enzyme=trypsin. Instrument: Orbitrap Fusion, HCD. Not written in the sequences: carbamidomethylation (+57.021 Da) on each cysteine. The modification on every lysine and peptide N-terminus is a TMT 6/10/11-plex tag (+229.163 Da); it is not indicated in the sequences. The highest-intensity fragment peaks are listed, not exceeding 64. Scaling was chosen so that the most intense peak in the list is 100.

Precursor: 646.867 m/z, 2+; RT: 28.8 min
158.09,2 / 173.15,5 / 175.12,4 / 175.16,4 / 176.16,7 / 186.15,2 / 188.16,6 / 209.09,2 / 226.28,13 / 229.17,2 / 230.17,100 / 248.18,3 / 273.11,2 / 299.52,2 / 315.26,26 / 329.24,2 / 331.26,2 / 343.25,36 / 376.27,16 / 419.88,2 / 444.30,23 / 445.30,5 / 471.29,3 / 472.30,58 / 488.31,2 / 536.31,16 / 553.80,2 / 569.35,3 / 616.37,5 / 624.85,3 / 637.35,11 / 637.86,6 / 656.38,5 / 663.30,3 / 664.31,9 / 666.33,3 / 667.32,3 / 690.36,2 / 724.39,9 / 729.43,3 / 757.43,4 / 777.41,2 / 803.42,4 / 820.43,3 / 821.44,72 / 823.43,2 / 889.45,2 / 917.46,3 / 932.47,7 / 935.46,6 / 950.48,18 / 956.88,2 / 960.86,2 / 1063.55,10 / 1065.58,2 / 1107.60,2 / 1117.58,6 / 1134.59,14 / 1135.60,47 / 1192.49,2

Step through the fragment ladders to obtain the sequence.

With a charge of 2+, the precursor at m/z 646.867 amounts to 1291.719 Da as a neutral molecule.

Take water plus a proton (19.018) as the start and read the y series from the C-terminus:
y1 376.27: +357.25 = K(+229.16)
y2 536.31: +160.04 = C(+57.02)
y3 637.35: +101.04 = T
y4 724.39: +87.04 = S
y5 821.44: +97.05 = P
y6 950.48: +129.04 = E
Step from the final y ion to the whole peptide (MH+): 342.25 = L/I with the terminal +229.16

b series from the N-terminal end, starting value H+ (1.007):
b1 343.25: +342.24 = L/I with the terminal +229.16
b2 472.30: +129.05 = E
b3 569.35: +97.05 = P
b4 656.38: +87.03 = S
b5 757.43: +101.05 = T
b6 917.46: +160.03 = C(+57.02)
From the last b ion to the whole peptide (MH+, less water): 357.26 = K(+229.16)

We match the spectrum to LEPSTCK, calculated mass 1291.721 Da. Note that the steps do not separate L from I.

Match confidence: 0.99
Peak annotations: 230.17 (cleaved tag), 315.26 (a1), 343.25 (b1), 376.27 (y1), 444.30 (a2), 472.30 (b2), 536.31 (y2), 569.35 (b3), 637.35 (y3), 637.86 (parent-H2O(2+)), 656.38 (b4), 724.39 (y4), 729.43 (a5), 757.43 (b5), 803.42 (y5-H2O), 821.44 (y5), 917.46 (b6), 932.47 (y6-H2O), 950.48 (y6)